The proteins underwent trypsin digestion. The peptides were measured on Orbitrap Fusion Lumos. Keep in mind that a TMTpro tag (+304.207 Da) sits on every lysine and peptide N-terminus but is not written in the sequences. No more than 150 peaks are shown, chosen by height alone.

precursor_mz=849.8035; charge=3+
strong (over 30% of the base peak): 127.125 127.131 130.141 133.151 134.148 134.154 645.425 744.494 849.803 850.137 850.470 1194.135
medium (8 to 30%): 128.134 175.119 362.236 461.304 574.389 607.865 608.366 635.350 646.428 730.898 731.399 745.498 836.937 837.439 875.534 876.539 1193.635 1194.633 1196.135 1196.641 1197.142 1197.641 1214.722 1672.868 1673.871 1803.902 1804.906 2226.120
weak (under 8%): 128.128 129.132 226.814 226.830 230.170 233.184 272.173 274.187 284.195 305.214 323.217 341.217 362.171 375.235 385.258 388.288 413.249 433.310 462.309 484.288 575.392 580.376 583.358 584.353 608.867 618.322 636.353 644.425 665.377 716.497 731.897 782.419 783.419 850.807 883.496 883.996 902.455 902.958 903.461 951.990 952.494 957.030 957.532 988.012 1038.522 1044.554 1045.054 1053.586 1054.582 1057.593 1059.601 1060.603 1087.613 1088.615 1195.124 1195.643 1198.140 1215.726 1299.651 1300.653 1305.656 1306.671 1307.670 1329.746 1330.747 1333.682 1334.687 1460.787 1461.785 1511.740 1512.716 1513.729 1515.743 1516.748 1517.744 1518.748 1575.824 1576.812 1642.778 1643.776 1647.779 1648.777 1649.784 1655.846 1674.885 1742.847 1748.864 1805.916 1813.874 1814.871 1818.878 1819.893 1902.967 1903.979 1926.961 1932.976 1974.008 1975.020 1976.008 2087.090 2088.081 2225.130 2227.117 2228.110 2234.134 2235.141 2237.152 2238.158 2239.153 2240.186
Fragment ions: 175.119 y_1 | 274.187 y_2 | 375.235 y_3 | 635.350 y_5 | 782.419 y_6 | 1214.722 y_7 | 607.865 y_7^2+ | 1329.746 y_8 | 665.377 y_8^2+ | 1460.787 y_9 | 730.898 y_9^2+ | 1575.824 y_10 | 1672.868 y_11 | 836.937 y_11^2+ | 1803.902 y_12 | 902.455 y_12^2+ | 1902.967 y_13 | 951.990 y_13^2+ | 1974.008 y_14 | 2087.090 y_15 | 362.236 b_1 | 461.304 b_2 | 574.389 b_3 | 645.425 b_4 | 744.494 b_5 | 875.534 b_6 | 1087.613 b_8 | 1333.682 b_10 | 883.496 b_11^2+ | 957.030 b_12^2+ | 618.322 y_5-NH3 | 1655.846 y_11-NH3 | 433.310 a_2 | 716.497 a_5 | 849.803 parent^3+ | 284.195 int VLA | 362.171 int PYT | 580.376 int KF | 1038.522 int PDMDKF | 305.214 intact tag | 127.125 tag reporter | 127.131 tag reporter | 128.128 tag reporter | 128.134 tag reporter | 129.132 tag reporter | 130.141 tag reporter | 133.151 tag reporter | 134.148 tag reporter | 134.154 tag reporter | 462.309 b_2 iso1 | 575.392 b_3 iso1 | 608.366 y_7^2+ iso1 | 608.867 y_7^2+ iso2 | 636.353 y_5 iso1 | 646.428 b_4 iso1 | 731.399 y_9^2+ iso1 | 731.897 y_9^2+ iso2 | 745.498 b_5 iso1 | 783.419 y_6 iso1 | 837.439 y_11^2+ iso1 | 850.137 parent^3+ iso1 | 850.470 parent^3+ iso2 | 850.807 parent^3+ iso3 | 876.539 b_6 iso1 | 883.996 b_11^2+ iso1 | 902.958 y_12^2+ iso1 | 903.461 y_12^2+ iso2 | 952.494 y_13^2+ iso1 | 957.532 b_12^2+ iso1 | 1088.615 b_8 iso1 | 1215.726 y_7 iso1 | 1330.747 y_8 iso1 | 1334.687 b_10 iso1 | 1461.785 y_9 iso1 | 1673.871 y_11 iso1 | 1674.885 y_11 iso2 | 1804.906 y_12 iso1 | 1805.916 y_12 iso2 | 1903.979 y_13 iso1 | 1975.020 y_14 iso1 | 1976.008 y_14 iso2 | 2088.081 y_15 iso1
Putative peptide: GVLAVMPDMDKFPYTVR
Chance of being right: 0.99
Could also be: n/a
Formula: C104[13C]14H189N23[15N]4O30S2
Precursor error: +0.0 ppm
Explained intensity: 74%
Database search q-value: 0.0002
Residues whose order the peaks leave open: P13-Y14